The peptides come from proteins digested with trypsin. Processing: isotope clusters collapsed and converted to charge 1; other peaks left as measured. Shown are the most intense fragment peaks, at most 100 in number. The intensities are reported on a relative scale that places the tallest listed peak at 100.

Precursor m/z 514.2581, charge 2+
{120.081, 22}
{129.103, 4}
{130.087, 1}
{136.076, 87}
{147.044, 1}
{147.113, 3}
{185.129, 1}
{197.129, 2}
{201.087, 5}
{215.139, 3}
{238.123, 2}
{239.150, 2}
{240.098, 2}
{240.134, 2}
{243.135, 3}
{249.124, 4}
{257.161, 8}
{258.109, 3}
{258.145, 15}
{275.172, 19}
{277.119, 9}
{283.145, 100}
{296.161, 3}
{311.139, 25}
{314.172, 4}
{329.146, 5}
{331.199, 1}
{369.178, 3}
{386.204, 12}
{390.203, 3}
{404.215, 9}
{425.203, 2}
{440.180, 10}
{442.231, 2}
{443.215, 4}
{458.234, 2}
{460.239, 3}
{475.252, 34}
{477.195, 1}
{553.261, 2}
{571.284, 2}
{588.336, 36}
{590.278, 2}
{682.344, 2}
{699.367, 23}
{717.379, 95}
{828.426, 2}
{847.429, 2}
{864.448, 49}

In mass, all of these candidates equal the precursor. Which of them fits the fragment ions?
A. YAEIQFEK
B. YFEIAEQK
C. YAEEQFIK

Best fit: B

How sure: 0.99
Assignments: {"283.145": "a2", "717.379": "y6", "136.076": "imm Y", "864.448": "y7", "588.336": "y5", "475.252": "y4", "311.139": "b2", "699.367": "y6-H2O", "120.081": "imm F", "275.172": "y2", "258.145": "y2-NH3", "386.204": "y3-H2O", "440.180": "b3", "277.119": "internal FE", "404.215": "y3", "257.161": "y2-H2O", "201.087": "internal AE", "329.146": "internal AEQ", "314.172": "internal EIA", "443.215": "internal EIAE", "249.124": "internal FE-CO", "129.103": "y1-H2O", "147.113": "y1", "296.161": "internal EIA-H2O", "258.109": "internal EQ", "243.135": "internal EI", "390.203": "internal FEI", "215.139": "internal EI-CO", "442.231": "internal IAEQ", "240.098": "internal EQ-H2O", "847.429": "y7-NH3", "553.261": "b4", "130.087": "y1-NH3", "185.129": "internal IA"}